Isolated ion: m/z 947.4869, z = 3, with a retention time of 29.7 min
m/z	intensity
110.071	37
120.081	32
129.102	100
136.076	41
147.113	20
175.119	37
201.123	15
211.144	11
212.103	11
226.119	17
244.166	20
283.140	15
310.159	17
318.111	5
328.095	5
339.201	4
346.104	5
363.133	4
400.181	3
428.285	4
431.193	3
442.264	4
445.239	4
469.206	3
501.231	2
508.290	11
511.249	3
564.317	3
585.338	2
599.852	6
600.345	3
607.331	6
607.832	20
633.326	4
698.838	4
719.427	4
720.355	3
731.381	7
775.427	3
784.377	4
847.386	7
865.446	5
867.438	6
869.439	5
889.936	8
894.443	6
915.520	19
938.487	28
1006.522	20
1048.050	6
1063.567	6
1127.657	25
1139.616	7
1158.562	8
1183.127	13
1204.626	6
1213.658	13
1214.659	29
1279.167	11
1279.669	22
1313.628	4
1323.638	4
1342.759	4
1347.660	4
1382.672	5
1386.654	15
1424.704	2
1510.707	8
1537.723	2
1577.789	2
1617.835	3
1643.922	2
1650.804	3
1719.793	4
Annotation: y1+ +R (175.119), y7+ (775.427), y11+ (1127.657), y11++ (564.317), y13+ +SK (1342.759), y16+ +STL (1643.922), y21++ (1139.616), y22++ +S (1183.127), b3+ +QSM[Oxidation] (363.133), y5-NH3+ (600.345), y14-H2O++ (719.427), b3-NH3+ (346.104), Imm-Y (136.076)
Likeliest peptide: QSM[Oxidation]ISTQNQYSTLSKPAALTGTLEVR
Est. probability: 0.90
Close rivals: none
Formula: C120H202N34O43S
Theoretical neutral mass: 2839.4386 Da
Precursor mass error: +0.1 ppm
Explained intensity: 19%
Bond coverage: 8 of 25
Source protein: Serine/threonine-protein kinase N2 (PKN2, Q16513)
Organism: Homo sapiens

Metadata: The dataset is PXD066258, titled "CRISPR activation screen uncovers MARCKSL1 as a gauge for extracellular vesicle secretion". The biological material was derived from Homo sapiens. Cleavage enzyme: trypsin. Fragmentation: HCD.